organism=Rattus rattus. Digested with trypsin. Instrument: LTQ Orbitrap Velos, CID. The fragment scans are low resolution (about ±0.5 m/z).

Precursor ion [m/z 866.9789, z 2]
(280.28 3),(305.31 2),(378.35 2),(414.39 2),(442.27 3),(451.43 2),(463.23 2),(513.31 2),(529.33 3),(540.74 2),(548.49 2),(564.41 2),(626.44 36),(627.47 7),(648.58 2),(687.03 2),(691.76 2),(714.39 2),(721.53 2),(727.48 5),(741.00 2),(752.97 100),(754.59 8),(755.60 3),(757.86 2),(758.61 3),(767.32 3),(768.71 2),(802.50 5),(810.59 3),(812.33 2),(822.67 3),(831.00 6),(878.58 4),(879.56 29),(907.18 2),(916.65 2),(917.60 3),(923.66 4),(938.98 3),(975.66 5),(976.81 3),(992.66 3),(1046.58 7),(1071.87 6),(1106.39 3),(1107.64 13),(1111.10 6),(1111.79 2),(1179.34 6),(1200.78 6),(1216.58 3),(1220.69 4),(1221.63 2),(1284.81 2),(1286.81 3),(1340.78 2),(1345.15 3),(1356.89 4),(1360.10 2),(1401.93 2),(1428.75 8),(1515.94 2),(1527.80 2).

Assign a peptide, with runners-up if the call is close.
{"(+42.01)-ADPK(+304.21)YADLPGIAR": "99%"}

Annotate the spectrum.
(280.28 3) unknown,(305.31 2) unknown,(378.35 2) unknown,(414.39 2) unknown,(442.27 3) unknown,(451.43 2) unknown,(463.23 2) unknown,(513.31 2) y5,(529.33 3) unknown,(540.74 2) unknown,(548.49 2) unknown,(564.41 2) unknown,(626.44 36) y6,(627.47 7) y6 M+1,(648.58 2) unknown,(687.03 2) unknown,(691.76 2) unknown,(714.39 2) unknown,(721.53 2) unknown,(727.48 5) unknown,(741.00 2) unknown,(752.97 100) y11^2,(754.59 8) unknown,(755.60 3) unknown,(757.86 2) unknown,(758.61 3) b4,(767.32 3) unknown,(768.71 2) unknown,(802.50 5) unknown,(810.59 3) y12^2,(812.33 2) unknown,(822.67 3) unknown,(831.00 6) unknown,(878.58 4) unknown,(879.56 29) unknown,(907.18 2) unknown,(916.65 2) unknown,(917.60 3) unknown,(923.66 4) unknown,(938.98 3) unknown,(975.66 5) unknown,(976.81 3) unknown,(992.66 3) b6,(1046.58 7) unknown,(1071.87 6) unknown,(1106.39 3) unknown,(1107.64 13) b7,(1111.10 6) unknown,(1111.79 2) unknown,(1179.34 6) unknown,(1200.78 6) unknown,(1216.58 3) unknown,(1220.69 4) b8,(1221.63 2) b8 M+1,(1284.81 2) unknown,(1286.81 3) unknown,(1340.78 2) unknown,(1345.15 3) unknown,(1356.89 4) b10-18,(1360.10 2) unknown,(1401.93 2) unknown,(1428.75 8) unknown,(1515.94 2) unknown,(1527.80 2) unknown.